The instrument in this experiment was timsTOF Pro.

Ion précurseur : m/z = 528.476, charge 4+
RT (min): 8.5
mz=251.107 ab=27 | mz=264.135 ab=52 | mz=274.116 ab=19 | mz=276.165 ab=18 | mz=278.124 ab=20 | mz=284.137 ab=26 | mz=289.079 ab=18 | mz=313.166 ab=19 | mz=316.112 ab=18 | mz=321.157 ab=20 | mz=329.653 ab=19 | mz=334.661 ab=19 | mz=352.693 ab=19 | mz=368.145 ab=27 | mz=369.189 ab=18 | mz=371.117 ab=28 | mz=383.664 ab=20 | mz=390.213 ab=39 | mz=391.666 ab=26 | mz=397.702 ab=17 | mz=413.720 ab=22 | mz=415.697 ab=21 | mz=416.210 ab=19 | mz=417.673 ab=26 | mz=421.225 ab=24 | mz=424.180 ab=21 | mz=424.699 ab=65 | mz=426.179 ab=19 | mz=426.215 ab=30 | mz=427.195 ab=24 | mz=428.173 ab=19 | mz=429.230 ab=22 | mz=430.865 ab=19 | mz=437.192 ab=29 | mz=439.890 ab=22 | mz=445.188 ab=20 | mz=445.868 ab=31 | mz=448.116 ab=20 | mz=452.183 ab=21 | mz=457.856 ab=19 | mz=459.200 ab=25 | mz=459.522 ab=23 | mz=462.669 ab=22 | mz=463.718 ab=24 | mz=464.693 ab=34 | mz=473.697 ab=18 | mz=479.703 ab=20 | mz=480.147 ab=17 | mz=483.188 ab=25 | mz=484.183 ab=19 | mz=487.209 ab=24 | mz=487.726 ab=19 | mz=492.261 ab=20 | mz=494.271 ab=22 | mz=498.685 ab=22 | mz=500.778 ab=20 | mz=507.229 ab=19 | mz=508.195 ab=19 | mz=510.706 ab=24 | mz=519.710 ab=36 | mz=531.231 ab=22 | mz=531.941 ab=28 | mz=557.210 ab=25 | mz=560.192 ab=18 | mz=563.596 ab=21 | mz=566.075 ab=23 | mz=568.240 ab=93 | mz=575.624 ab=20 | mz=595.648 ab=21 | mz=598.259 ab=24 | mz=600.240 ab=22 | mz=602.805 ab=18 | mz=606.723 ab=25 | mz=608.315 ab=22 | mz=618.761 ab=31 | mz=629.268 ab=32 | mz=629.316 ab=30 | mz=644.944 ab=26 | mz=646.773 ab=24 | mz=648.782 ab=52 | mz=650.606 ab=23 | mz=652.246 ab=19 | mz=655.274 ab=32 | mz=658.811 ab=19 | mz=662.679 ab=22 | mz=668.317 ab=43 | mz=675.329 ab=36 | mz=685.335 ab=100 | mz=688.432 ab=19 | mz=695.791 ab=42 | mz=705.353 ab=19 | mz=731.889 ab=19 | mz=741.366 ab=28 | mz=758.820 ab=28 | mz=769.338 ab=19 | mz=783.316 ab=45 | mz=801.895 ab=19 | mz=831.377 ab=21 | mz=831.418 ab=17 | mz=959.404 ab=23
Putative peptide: YGTHTGSGGGTGDDYGTHNTR, 0.90
Mods: none; Theoretical neutral mass: 2109.8736 Da; Cleavages seen: 8 of 20; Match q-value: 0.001; Protein match: Dehydrin DHN3 (DHN, A0A1S2Z0P8); Species: Cicer arietinum; Order taken from the database: Y1-H4, T5-G10, G12-D14, G16-T17, T20-R21
Ions assigned:
- 264.14: y4(2+)
- 276.17: y2
- 334.66: y6-NH3(2+)
- 390.21: y3
- 415.70: y7-H2O(2+)
- 424.70: y7(2+)
- 459.20: b4
- 473.70: y8-NH3(2+)
- 479.70: b11-H2O(2+)
- 568.24: y10(2+)
- 618.76: y11(2+)
- 668.32: y6-NH3
- 685.34: y6
- 695.79: y14-NH3(2+)
- 831.38: y7-NH3